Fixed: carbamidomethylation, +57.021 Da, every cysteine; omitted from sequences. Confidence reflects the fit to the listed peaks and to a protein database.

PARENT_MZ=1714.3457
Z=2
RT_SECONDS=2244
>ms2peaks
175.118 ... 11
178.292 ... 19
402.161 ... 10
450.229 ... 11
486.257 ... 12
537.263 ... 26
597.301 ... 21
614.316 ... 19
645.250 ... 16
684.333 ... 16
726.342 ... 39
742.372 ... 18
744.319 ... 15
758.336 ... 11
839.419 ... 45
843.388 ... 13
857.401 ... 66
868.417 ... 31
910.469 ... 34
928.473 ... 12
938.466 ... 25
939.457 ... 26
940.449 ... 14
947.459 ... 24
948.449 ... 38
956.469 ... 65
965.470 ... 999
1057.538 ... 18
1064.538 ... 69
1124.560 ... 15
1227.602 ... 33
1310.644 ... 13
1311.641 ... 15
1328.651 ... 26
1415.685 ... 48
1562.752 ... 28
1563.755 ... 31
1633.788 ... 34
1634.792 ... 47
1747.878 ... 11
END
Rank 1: VLSDAQQDVPAWLEEIAFSTYVPPSFSSSTR
How sure: 0.99
Other possibilities: none
Molecular formula: C155H231N37O51
Theoretical neutral mass: 3426.6620 Da
Precursor error: +4.3 ppm
Backbone bonds with an ion: 20 of 30
Protein's organism: Mus musculus
Precursor neutral mass: 3426.677 Da
Order not shown by the fragments: V1-A5, P10-A11, L13-E14, E15-I16, P24-S25, S28-T30
Explained peaks: 175.118 (y1+ +R) | 450.229 (y4+ +SST) | 537.263 (y5+ +S) | 684.333 (y6+ +F) | 868.417 (y8+ +PS) | 965.470 (y9+ +P) | 1064.538 (y10+ +V) | 1227.602 (y11+ +Y) | 1328.651 (y12+ +T) | 1415.685 (y13+ +S) | 1562.752 (y14+ +F) | 1633.788 (y15+ +A) | 938.466 (y17++ +EI) | 486.257 (b5+) | 614.316 (b6+ +Q) | 742.372 (b7+ +Q) | 857.401 (b8+ +D) | 956.469 (b9+ +V) | 1124.560 (b11+ +PA) | 1310.644 (b12+ +W) | 947.459 (y9-H2O+) | 948.449 (y9-NH3+) | 928.473 (a9+) | 402.161 (int SDAQ) | 597.301 (int PAWLE) | 726.342 (int PAWLEE) | 1311.641 (b12+ iso1) | 1563.755 (y14+ iso1) | 1634.792 (y15+ iso1)

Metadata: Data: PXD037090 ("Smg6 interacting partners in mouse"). The sample was prepared from Mus musculus. The sample: material: chromatoid body from testis; genotype: control (Smg6 floxed, Ngn3-Cre negative); extract: DDX4 immunoprecipitation (chromatoid body isolation). For digestion, trypsin was used. Setup: LTQ Orbitrap Elite, HCD.